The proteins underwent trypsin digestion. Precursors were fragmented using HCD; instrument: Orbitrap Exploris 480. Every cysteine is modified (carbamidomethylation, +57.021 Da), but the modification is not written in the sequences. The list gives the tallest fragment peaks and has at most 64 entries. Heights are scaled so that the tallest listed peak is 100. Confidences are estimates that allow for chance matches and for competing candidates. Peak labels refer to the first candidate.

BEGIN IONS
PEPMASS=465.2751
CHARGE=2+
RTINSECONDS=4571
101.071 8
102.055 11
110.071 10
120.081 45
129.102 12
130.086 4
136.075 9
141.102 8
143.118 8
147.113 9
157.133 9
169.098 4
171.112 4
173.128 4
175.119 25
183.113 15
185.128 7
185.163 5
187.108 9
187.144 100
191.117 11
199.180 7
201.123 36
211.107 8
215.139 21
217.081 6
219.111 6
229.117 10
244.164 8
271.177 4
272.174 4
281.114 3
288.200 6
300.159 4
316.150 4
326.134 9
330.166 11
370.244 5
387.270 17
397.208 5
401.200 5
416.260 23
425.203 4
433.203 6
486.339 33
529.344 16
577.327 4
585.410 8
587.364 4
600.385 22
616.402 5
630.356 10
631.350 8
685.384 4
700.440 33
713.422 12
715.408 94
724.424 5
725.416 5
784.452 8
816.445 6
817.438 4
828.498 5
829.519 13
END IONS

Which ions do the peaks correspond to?
a2 (187.144), y7 (715.408), y1 (175.119), y4 (416.260), y6 (600.385), b2 (215.139), y5 (529.344), b3 (330.166), y2 (288.200), b4 (401.200), y8 (828.498), y2-NH3 (271.177)

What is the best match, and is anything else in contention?
TLDALGAIR (very high, 99%)

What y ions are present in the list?
y1, y2, y4, y5, y6, y7 and y8.